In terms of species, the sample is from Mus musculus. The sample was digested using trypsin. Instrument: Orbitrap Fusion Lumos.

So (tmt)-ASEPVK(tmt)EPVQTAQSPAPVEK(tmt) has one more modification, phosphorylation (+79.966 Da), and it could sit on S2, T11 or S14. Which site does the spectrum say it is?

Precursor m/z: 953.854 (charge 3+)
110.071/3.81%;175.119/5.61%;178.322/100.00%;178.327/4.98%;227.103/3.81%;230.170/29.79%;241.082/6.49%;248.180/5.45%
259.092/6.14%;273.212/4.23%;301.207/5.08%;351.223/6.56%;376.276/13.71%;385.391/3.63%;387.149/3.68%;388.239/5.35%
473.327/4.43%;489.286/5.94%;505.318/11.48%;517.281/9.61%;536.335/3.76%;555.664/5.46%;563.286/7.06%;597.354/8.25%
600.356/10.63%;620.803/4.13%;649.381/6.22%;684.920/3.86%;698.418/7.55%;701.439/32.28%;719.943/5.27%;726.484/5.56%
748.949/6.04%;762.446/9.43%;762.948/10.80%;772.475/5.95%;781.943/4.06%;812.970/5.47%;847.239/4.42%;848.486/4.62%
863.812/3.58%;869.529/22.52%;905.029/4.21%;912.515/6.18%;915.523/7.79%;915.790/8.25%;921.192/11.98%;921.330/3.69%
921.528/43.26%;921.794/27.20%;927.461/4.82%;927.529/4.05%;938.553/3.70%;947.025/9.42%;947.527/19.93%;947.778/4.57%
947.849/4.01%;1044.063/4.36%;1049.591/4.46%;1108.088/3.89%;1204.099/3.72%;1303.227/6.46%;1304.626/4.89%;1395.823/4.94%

Looking at b11²⁺ at 812.970, b12²⁺ at 848.486 and b13²⁺ at 912.515, the match is with S14, not with T11. Placement on S14 fits b3 at 517.281, b7²⁺ at 600.356 and b10²⁺ at 762.446; placement on S2 does not. Localized to S14: (tmt)-ASEPVK(tmt)EPVQTAQS(ph)PAPVEK(tmt).

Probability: 99%
Matched peaks: 701.439 -> y4, 230.170 -> tag ion, 869.529 -> y6, 947.527 -> b14-H3PO4²⁺ M+1, 376.276 -> y1, 921.192 -> parent-H3PO4³⁺, 505.318 -> y2, 762.948 -> b10²⁺ M+1, 600.356 -> b7²⁺, 517.281 -> b3, 762.446 -> b10²⁺, 947.025 -> b14-H3PO4²⁺, 698.418 -> b9²⁺, 351.223 -> y4²⁺, 912.515 -> b13²⁺, 772.475 -> y5, 489.286 -> a3, 812.970 -> b11²⁺, 388.239 -> b2, 301.207 -> b1, 1395.823 -> b9, 848.486 -> b12²⁺, 273.212 -> a1, 781.943 -> y13-H3PO4²⁺, 947.849 -> parent-H2O³⁺, 938.553 -> y7-H3PO4